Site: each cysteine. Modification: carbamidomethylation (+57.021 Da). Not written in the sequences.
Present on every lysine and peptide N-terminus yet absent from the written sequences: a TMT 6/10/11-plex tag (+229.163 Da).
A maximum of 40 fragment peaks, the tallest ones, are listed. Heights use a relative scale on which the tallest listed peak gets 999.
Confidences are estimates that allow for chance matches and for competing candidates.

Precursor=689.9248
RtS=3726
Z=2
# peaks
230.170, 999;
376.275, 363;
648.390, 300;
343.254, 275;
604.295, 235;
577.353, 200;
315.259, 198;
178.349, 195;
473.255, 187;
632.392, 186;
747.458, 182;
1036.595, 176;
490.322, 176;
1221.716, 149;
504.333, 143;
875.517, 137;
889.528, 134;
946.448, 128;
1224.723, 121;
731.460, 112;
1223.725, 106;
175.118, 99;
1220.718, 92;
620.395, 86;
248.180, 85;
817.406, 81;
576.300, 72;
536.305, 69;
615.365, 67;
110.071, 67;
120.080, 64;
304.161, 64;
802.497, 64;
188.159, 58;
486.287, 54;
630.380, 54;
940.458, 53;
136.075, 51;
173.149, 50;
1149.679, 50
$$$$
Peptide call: LFSAVQQK
Probability: 99%
Modified residues: only the fixed ones
Chemical formula: C58[13C]8H109N13[15N]2O16
Calculated monoisotopic mass: 1377.8386 Da
Explained intensity: 65%
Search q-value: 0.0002
Precursor neutral mass: 1377.835 Da
Residues the ladder does not order: none
Assigned peaks:
120.080  imm(F)
230.170  cleaved tag
315.259  a1
343.254  b1
376.275  y1
490.322  b2
504.333  y2
577.353  b3
615.365  y3-NH3
620.395  a4
630.380  b4-H2O
632.392  y3
648.390  b4
731.460  y4
747.458  b5
802.497  y5
875.517  b6
889.528  y6
1036.595  y7

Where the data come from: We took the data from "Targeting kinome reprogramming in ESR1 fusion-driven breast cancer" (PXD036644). The study's record names Homo sapiens and Mus musculus. The sample: material: patient-derived xenograft tumor; clinical group: ER-positive breast cancer; fraction: 04. Peptides were produced with trypsin as the protease. Measured on LTQ Orbitrap (HCD).